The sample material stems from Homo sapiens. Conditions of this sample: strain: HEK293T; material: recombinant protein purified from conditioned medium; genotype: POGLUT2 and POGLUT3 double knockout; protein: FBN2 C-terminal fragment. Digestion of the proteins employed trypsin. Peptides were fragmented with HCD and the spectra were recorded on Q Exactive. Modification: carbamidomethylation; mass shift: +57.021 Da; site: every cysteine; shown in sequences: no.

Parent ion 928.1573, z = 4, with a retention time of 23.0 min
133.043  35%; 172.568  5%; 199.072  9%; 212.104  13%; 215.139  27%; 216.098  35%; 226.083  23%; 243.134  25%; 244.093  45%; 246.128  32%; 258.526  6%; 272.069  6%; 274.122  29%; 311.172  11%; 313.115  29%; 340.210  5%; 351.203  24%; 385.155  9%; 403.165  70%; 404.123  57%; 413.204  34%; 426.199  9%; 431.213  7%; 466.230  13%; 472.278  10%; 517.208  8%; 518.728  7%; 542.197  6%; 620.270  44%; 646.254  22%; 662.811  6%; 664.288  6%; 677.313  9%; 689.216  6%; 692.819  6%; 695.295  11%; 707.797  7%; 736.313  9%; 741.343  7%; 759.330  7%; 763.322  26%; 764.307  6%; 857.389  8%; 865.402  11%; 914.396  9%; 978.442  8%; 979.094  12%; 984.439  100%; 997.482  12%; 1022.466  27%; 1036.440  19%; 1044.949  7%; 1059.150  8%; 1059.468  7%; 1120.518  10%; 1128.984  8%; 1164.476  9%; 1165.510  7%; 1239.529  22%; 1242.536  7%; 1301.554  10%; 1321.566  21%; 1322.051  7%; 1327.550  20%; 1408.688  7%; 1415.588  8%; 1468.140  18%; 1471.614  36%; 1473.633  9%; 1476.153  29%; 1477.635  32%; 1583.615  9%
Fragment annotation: y3 +GFK at 351.203, y4 +N[Deamidated] at 466.230, y6 +CH at 763.322, y8 +CI at 1036.440, y8(2+) at 518.728, y9 +Q at 1164.476, y10 +Y at 1327.550, y10(2+) at 664.288, y11(2+) +S at 707.797, y12 +G at 1471.614, y12(2+) at 736.313, y15(2+) +DLQ at 914.396, y19(2+) at 1128.984, y25(2+) at 1476.153, y25(3+) at 984.439, b2 +NE at 244.093, b3 +C at 404.123, b4 +L at 517.208, b5 +E at 646.254, b6 +I at 759.330, b2-H2O at 226.083, a2 at 216.098, int(PN) at 212.104, int(LE-CO) at 215.139, int(LE) at 243.134, int(CL-CO) at 246.128, int(CL) at 274.122, int(PNV) at 311.172, int(ECL-H2O) at 385.155, int(ECL) at 403.165, int(PNVCSH) at 695.295, imm(C(cam)) at 133.043
Putative peptide: NECLEIPNVCSHGLCVDLQGSYQCICHN[Deamidated]GFK (confident)
Elemental formula: C154H237N45O52S5 | Error: +3.0 ppm | Stretches of unproven order: N1-E2, P7-H12, G13-V16, D17-Q19, C24-I25, C26-H27, G29-K31